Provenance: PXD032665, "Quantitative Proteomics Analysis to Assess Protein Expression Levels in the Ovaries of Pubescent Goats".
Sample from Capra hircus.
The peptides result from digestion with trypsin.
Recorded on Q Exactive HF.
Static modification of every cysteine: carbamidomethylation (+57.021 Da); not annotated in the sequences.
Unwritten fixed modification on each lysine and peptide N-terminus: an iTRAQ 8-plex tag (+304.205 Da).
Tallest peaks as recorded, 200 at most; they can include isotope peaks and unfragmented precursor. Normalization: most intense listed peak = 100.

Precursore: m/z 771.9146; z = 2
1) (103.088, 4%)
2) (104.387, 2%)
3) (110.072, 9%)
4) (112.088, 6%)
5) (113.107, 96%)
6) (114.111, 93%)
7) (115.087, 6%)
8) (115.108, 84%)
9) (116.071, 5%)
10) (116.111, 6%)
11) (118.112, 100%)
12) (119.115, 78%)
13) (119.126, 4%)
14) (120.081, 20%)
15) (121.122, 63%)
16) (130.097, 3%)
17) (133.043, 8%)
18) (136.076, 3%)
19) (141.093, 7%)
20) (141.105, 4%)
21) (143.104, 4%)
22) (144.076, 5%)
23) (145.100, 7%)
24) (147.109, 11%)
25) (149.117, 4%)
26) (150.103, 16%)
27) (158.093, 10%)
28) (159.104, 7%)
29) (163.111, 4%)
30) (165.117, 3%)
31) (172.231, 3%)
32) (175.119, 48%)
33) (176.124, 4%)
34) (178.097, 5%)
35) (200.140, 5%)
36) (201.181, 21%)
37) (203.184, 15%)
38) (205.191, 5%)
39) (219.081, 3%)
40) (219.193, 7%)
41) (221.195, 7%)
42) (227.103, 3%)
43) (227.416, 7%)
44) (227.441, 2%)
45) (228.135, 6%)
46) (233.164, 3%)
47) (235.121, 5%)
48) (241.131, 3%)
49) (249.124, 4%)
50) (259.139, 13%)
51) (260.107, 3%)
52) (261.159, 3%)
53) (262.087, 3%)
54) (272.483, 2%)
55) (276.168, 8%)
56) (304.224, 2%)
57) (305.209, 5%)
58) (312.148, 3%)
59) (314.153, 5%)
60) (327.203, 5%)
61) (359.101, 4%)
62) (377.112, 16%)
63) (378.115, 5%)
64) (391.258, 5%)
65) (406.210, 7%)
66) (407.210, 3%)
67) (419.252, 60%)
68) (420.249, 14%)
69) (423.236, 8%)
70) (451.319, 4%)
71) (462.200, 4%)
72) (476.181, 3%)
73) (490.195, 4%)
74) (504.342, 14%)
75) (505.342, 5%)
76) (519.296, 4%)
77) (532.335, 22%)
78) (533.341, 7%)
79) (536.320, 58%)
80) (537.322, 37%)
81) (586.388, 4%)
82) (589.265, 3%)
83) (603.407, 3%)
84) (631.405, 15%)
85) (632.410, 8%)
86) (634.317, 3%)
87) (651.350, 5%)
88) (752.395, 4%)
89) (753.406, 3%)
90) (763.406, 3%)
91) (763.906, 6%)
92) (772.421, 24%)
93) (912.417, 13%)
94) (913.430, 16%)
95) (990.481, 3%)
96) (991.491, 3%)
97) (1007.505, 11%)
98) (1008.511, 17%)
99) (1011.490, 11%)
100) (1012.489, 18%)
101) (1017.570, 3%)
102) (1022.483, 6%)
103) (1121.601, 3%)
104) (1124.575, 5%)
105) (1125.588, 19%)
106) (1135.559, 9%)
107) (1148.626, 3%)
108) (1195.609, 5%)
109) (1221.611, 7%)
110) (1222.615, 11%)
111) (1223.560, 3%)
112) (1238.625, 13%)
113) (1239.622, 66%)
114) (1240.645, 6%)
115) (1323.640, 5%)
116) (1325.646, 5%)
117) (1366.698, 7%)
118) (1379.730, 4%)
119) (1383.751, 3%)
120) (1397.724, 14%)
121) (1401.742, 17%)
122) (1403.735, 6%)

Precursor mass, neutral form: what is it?
Neutral mass = 2 × (m/z − 1.00728) = 1541.815 Da.

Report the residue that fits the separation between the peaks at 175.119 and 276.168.
They sit 101.049 apart, and that matches threonine (T) (residue mass 101.048).

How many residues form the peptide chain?
A total of 10 residues.

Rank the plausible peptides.
NLVCTDLFTR, 99%

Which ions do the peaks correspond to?
112.09: imm. R-NH3
113.11: tag reporter
114.11: tag reporter
115.11: tag reporter
116.11: tag reporter
118.11: tag reporter
119.12: tag reporter
121.12: tag reporter
133.04: imm. C(cam)
158.09: y1-NH3
175.12: y1
176.12: y1 M+1
259.14: y2-NH3
276.17: y2
359.10: int CTD-H2O
377.11: int CTD
378.12: int CTD M+1
391.26: a1
406.21: y3-NH3
407.21: y3-NH3 M+1
419.25: b1
423.24: y3
476.18: int VCTD
490.20: int CTDL
504.34: a2
505.34: a2 M+1
519.30: y4-NH3
532.34: b2
533.34: b2 M+1
536.32: y4
537.32: y4 M+1
603.41: a3
631.41: b3
632.41: b3 M+1
634.32: y5-NH3
651.35: y5
752.40: y6
753.41: y6 M+1
763.41: precursor-NH3^2+
912.42: y7
990.48: b6-NH3
991.49: b6-NH3 M+1
1007.51: b6
1011.49: y8
1124.58: y9